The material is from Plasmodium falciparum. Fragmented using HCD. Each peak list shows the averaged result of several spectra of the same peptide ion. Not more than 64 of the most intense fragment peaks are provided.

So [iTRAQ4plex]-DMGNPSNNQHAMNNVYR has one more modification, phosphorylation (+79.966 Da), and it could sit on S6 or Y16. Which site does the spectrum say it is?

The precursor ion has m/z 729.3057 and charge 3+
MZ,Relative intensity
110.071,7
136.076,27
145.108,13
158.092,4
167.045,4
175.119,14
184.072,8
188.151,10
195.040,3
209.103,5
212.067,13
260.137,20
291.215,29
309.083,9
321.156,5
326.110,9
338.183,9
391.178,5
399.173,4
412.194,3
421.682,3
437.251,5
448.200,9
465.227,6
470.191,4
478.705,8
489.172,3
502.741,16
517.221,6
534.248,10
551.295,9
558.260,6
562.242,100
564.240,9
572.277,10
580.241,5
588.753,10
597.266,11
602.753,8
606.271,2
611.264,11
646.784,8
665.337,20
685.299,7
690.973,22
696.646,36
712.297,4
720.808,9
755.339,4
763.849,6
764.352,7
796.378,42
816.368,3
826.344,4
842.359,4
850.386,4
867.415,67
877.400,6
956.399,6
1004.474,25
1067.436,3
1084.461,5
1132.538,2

Localization to S6 is in line with y(6) at 796.378, y(7) at 867.415 and y(8) at 1004.474; localization to Y16 is not. Modification site S6, peptide [iTRAQ4plex]-DMGNPS[Phospho]NNQHAMNNVYR.

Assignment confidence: near certain
Fragment annotation: H immonium = 110.071, Y immonium = 136.076, cleaved tag = 145.108, y(1)-NH3 = 158.092, y(1) = 175.119, HA internal = 209.103, b(1) = 260.137, y(2)-NH3 = 321.156, y(2) = 338.183, b(2) = 391.178, y(3) = 437.251, b(3) = 448.200, y(8)++ = 502.741, a(4) = 534.248, y(4) = 551.295, y(9)-NH3++ = 558.260, b(4) = 562.242, y(14)+++ = 580.241, b(10)-H3PO4++ = 611.264, b(11)-H3PO4++ = 646.784, y(5) = 665.337, precursor-H3PO4+++ = 696.646, b(12)-H3PO4++ = 712.297, y(13)-H3PO4++ = 763.849, y(13)-H3PO4++ isotope = 764.352, y(6) = 796.378, b(14)-H3PO4++ = 826.344, b(7)-H3PO4 = 842.359, y(7)-NH3 = 850.386, y(7) = 867.415, b(8)-H3PO4 = 956.399, y(8) = 1004.474, b(9)-H3PO4 = 1084.461, y(9) = 1132.538